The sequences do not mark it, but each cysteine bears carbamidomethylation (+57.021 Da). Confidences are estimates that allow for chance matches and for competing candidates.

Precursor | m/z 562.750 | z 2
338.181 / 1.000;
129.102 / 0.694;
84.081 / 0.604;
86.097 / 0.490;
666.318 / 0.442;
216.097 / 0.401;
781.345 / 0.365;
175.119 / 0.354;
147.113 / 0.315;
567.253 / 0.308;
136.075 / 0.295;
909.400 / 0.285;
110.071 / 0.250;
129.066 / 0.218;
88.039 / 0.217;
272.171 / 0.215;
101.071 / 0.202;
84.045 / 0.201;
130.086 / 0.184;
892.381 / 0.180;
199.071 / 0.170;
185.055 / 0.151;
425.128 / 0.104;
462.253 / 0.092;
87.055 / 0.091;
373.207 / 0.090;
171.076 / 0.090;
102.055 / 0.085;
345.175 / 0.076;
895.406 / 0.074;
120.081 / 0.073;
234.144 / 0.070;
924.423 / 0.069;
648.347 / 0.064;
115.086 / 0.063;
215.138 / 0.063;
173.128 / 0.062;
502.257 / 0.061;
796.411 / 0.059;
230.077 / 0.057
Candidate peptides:
#1 TNQDVNDYR [firm, 99%]
PTMs: none
Elemental formula: C45H69N15O19
Calculated monoisotopic mass: 1123.4894 Da
Share of listed intensity explained: 51%
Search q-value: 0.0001
Organism: Mytilus edulis
Observed mass: 1123.485 Da
Assignments:
* 84.05 = Imm-Q-NH3
* 87.06 = Imm-N
* 88.04 = Imm-D
* 101.07 = Imm-Q
* 136.08 = Imm-Y
* 175.12 = y1
* 199.07 = b2-NH3
* 216.10 = b2
* 230.08 = int(ND)
* 338.18 = y2
* 567.25 = y4
* 666.32 = y5
* 781.35 = y6
* 892.38 = y7-NH3
* 909.40 = y7

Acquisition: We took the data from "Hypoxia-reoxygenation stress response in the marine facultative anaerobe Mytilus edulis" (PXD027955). Source species: Mytilus edulis. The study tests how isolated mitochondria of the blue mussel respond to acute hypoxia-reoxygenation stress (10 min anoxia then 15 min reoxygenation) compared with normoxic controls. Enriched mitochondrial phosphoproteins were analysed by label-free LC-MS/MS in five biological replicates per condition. The sample: material: digestive gland mitochondria; extract: phosphoprotein enrichment; treatment: hypoxia-reoxygenation (10 min anoxia, 15 min reoxygenation). Proteolytic enzyme: trypsin. The instrument used was Q Exactive.